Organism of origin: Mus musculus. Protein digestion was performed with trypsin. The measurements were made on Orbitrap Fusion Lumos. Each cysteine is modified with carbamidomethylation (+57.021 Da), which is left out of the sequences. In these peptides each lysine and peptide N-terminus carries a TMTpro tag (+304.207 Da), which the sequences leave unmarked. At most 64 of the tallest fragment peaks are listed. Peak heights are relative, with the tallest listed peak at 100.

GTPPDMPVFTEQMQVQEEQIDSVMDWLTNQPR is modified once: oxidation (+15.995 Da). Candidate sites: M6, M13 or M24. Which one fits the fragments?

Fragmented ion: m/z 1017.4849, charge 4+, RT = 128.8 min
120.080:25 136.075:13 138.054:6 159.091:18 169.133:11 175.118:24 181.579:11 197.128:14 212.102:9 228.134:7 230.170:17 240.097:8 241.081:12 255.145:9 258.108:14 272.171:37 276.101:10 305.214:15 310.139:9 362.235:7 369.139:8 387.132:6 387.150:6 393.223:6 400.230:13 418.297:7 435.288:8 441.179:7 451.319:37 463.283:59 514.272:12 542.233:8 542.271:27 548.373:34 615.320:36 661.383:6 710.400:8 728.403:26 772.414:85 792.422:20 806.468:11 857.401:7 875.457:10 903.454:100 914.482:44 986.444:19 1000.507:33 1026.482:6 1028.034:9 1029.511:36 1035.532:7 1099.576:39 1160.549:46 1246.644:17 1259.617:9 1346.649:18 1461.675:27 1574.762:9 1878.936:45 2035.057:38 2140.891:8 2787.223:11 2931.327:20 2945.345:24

The modified residue is M13: GTPPDMPVFTEQM[+15.9949]QVQEEQIDSVMDWLTNQPR. What is seen for b6 at 903.454, b7 at 1000.507 and b8 at 1099.576 fits M13 and does not fit M6. The fragment evidence, y9 at 1160.549, y11 at 1346.649 and y12 at 1461.675, agrees with M13 but not with M24.

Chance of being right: 0.99
Assignments:
mz,ion
175.118,y1 +R
272.171,y2 +P
400.230,y3 +Q
514.272,y4 +N
615.320,y5 +T
728.403,y6 +L
914.482,y7 +W
1029.511,y8 +D
1160.549,y9 +M
1259.617,y10 +V
1346.649,y11 +S
1461.675,y12 +D
1574.762,y13 +I
362.235,b1 +G
463.283,b2 +T
772.414,b5 +PPD
903.454,b6 +M
1000.507,b7 +P
1099.576,b8 +V
1246.644,b9 +F
255.145,y2-NH3
435.288,a2
875.457,a6
169.133,internal PV-CO
197.128,internal PV
228.134,internal QV
240.097,internal EQ-H2O
258.108,internal EQ
276.101,internal QM[+15.9949]
310.139,internal PPD
369.139,internal QEE-H2O
387.150,internal QEE
441.179,internal PPDM
120.080,immonium F
159.091,immonium W
305.214,intact tag